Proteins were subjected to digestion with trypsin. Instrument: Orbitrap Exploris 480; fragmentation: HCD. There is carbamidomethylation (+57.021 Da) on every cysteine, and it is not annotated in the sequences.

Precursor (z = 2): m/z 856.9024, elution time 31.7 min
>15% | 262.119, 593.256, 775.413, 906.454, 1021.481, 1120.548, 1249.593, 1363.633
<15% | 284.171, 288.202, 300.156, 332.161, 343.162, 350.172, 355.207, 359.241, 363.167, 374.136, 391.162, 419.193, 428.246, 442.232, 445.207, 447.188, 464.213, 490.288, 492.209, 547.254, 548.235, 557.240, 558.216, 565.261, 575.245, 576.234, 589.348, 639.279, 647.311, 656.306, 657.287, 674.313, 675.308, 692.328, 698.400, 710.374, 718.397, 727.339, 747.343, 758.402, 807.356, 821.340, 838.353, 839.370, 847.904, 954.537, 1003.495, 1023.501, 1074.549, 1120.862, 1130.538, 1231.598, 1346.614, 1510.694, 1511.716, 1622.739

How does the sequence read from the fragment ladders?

In neutral form, the 2+ precursor at m/z 856.9024 has a mass of 1711.790 Da.

y ladder, starting at 19.018 for water plus a proton, read from the C-terminus:
y2 288.202: +269.184 = a gap that fits L/I + R (order open)
y3 359.241: +71.039 = A
y4 490.288: +131.047 = M
y5 589.348: +99.060 = V
y6 718.397: +129.049 = E
y7 775.413: +57.016 = G
y8 906.454: +131.041 = M
y9 1021.481: +115.027 = D
y10 1120.548: +99.067 = V
y11 1249.593: +129.045 = E
y12 1363.633: +114.040 = N
y13 1510.694: +147.061 = F
Taking the last y ion from MH+ leaves 202.10 = a mass that would fit T + T

b ladder as read from the N-terminus, with a proton (1.007) as the base:
b? 350.172: +349.165 = an open gap
b? 464.213: +114.041 = N
b? 593.256: +129.043 = E
b? 692.328: +99.072 = V
b? 807.356: +115.028 = D

Together the steps give [gap 202.10]FNEVDMGEVMA[gap 269.184], with each open stretch written as its mass.

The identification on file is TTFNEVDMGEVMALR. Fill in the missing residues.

TT weighs 202.095, for the gap of 202.10.
LR weighs 269.185, for the gap of 269.184.
The whole peptide comes to 1711.791 Da, against 1711.790 measured.

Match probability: 99%
Peak annotations:
| m/z | ion |
|---|---|
| 288.202 | y2 +LR |
| 359.241 | y3 +A |
| 490.288 | y4 +M |
| 589.348 | y5 +V |
| 718.397 | y6 +E |
| 775.413 | y7 +G |
| 906.454 | y8 +M |
| 1021.481 | y9 +D |
| 1120.548 | y10 +V |
| 1249.593 | y11 +E |
| 1363.633 | y12 +N |
| 1510.694 | y13 +F |
| 350.172 | b3 +TTF |
| 464.213 | b4 +N |
| 593.256 | b5 +E |
| 692.328 | b6 +V |
| 807.356 | b7 +D |
| 1346.614 | y12-NH3 |
| 747.343 | y13-NH3²⁺ |
| 332.161 | b3-H2O |
| 447.188 | b4-NH3 |
| 575.245 | b5-H2O |
| 576.234 | b5-NH3 |
| 674.313 | b6-H2O |
| 675.308 | b6-NH3 |
| 565.261 | a5 |
| 847.904 | parent-H2O²⁺ |
| 262.119 | int FN |
| 343.162 | int NEV |
| 363.167 | int TFN |
| 391.162 | int FNE |
| 492.209 | int TFNE |